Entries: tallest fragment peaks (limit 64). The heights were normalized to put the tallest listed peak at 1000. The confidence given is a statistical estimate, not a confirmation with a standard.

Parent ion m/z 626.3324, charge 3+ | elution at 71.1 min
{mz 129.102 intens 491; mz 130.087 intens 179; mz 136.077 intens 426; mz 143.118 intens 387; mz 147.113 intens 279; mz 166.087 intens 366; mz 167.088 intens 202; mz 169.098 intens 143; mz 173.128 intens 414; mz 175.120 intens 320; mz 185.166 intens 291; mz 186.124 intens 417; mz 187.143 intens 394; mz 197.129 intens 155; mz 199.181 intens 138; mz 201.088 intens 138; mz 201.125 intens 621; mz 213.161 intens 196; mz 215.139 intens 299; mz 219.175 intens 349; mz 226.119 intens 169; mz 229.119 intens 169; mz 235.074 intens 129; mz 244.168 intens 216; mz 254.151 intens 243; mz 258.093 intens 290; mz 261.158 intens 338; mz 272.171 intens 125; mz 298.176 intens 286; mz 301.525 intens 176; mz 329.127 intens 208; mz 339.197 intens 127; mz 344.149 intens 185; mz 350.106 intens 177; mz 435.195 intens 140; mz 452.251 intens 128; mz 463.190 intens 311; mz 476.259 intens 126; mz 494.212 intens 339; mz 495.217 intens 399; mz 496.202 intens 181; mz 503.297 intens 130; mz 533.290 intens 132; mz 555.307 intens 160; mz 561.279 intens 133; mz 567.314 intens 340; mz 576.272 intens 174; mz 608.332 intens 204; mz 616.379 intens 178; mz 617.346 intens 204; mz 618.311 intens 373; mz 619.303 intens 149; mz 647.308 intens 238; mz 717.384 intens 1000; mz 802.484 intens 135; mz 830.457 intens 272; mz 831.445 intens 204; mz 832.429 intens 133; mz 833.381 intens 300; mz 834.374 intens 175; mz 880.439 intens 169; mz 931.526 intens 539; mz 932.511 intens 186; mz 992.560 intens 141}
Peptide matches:
1. M[+15.9949]SDILAEGITIVEDINK	almost certain, 99%
Molecular formula: C80H137N19O30S; Calculated monoisotopic mass: 1875.9499 Da; Error: +13.5 ppm; Explained intensity: 31%; Cleavages seen: 12 of 16; Protein match: Syntaxin-binding protein 2 (STXBP2, Q15833); Organism: Homo sapiens; Measured neutral mass: 1875.975 Da; Order not shown by the fragments: M1-S2, E7-G8, E13-I15
Annotation:
  717.38 y6
  931.53 y8
  129.10 y1-H2O
  618.31 y5
  261.16 y2
  463.19 b4
  833.38 b8
  147.11 y1
  830.46 y7
  647.31 b6
  344.15 int. VED
  130.09 y1-NH3
  350.11 b3
  576.27 b5
  435.20 a4
  235.07 b2

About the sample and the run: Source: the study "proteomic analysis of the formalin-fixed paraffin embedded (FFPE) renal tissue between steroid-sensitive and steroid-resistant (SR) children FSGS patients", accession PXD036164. Sample from Homo sapiens. The sample: material: kidney biopsy, formalin-fixed paraffin-embedded; clinical group: focal segmental glomerulosclerosis (children). The digesting enzyme was trypsin. Which instrument and fragmentation? Q Exactive HF and HCD.